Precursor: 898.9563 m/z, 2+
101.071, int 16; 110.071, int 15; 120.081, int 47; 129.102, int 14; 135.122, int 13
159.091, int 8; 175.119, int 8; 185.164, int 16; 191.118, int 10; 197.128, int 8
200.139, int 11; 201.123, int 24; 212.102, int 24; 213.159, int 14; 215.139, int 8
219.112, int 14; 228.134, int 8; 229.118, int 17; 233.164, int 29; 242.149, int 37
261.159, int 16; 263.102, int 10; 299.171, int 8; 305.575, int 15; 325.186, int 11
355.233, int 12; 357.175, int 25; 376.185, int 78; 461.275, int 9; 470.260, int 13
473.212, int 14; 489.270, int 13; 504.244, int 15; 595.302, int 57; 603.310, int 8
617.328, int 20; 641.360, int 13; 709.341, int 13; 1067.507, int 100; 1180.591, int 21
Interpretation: IFDLQLPNFNPSEEK(+6.02)
Est. probability: 90%
Chemical formula: C76[13C]6H123N19O26
Theoretical neutral mass: 1795.9088 Da
Precursor error: -6.0 ppm
Intensity explained: 78%
Bonds covered: 7 of 14
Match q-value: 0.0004
Source protein: Prostacyclin synthase (Ptgis, O35074)
Protein positions: 108-122
Organism: Mus musculus
Neutral mass: 1795.898 Da
What each peak is:
101.071, int 16 imm. Q; 110.071, int 15 unassigned; 120.081, int 47 imm. F; 129.102, int 14 unassigned; 135.122, int 13 y1-H2O
159.091, int 8 unassigned; 175.119, int 8 unassigned; 185.164, int 16 unassigned; 191.118, int 10 unassigned; 197.128, int 8 unassigned
200.139, int 11 unassigned; 201.123, int 24 DL-CO internal; 212.102, int 24 PN internal; 213.159, int 14 unassigned; 215.139, int 8 unassigned
219.112, int 14 unassigned; 228.134, int 8 unassigned; 229.118, int 17 DL internal; 233.164, int 29 a2; 242.149, int 37 LQ internal
261.159, int 16 b2; 263.102, int 10 FD internal; 299.171, int 8 unassigned; 305.575, int 15 unassigned; 325.186, int 11 LPN internal
355.233, int 12 LQL internal; 357.175, int 25 DLQ internal; 376.185, int 78 b3; 461.275, int 9 a4; 470.260, int 13 DLQL internal
473.212, int 14 PNFN internal; 489.270, int 13 b4; 504.244, int 15 FDLQ internal; 595.302, int 57 y5; 603.310, int 8 unassigned
617.328, int 20 b5; 641.360, int 13 unassigned; 709.341, int 13 y6; 1067.507, int 100 y9; 1180.591, int 21 y10

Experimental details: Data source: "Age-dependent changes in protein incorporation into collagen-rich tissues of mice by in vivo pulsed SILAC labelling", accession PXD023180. Source species: Mus musculus. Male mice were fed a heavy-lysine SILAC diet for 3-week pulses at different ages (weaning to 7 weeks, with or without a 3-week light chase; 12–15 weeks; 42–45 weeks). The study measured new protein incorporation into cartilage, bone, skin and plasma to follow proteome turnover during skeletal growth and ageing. The protein sample was treated with trypsin for digestion. The method of fragmentation was HCD.